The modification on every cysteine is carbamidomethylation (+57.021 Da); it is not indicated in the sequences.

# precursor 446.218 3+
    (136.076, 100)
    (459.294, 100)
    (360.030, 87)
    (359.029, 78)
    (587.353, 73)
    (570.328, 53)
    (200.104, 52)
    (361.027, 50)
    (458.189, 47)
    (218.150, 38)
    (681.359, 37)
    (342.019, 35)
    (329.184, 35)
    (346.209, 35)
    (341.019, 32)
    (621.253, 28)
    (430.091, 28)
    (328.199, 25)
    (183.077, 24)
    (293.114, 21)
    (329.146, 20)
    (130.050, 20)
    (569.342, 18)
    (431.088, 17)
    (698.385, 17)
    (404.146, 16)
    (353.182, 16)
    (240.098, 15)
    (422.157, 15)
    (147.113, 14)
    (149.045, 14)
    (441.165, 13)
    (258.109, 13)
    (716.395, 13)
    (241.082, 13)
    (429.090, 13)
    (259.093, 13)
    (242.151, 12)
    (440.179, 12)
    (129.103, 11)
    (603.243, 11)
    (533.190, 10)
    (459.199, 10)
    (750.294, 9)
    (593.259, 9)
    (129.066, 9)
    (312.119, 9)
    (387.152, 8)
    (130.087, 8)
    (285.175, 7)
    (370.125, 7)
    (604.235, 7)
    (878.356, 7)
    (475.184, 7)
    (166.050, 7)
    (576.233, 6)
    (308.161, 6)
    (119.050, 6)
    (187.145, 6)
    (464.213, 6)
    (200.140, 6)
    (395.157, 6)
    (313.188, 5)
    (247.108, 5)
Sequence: AQEEYEQIQAK (confidence 0.99)
Elemental formula: C57H89N15O22 | Intensity explained: 62% | Source protein: Thyroid transcription factor 1-associated protein 26 (CCDC59, Q9P031)
Fragment matches: 136.076 -> immonium Y, 459.294 -> y4, 587.353 -> y5, 570.328 -> y5-NH3, 200.104 -> b2, 458.189 -> b4, 218.150 -> y2, 329.184 -> y3-NH3, 346.209 -> y3, 621.253 -> b5, 328.199 -> y3-H2O, 183.077 -> b2-NH3, 293.114 -> internal EY, 329.146 -> b3, 698.385 -> y6-H2O, 404.146 -> internal EEY-H2O, 240.098 -> internal QE-H2O, 422.157 -> internal EEY, 147.113 -> y1, 441.165 -> b4-NH3, 258.109 -> internal QE, 716.395 -> y6, 241.082 -> internal EE-H2O, 259.093 -> internal EE, 242.151 -> internal QI, 440.179 -> b4-H2O, 129.103 -> y1-H2O, 603.243 -> b5-H2O, 750.294 -> b6, 593.259 -> a5, 312.119 -> b3-NH3, 387.152 -> internal QEE, 130.087 -> y1-NH3, 878.356 -> b7, 200.140 -> y2-H2O, 313.188 -> internal IQA

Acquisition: Taxon: Homo sapiens. Proteins were cut into peptides with trypsin. Tandem mass spectra were obtained by HCD.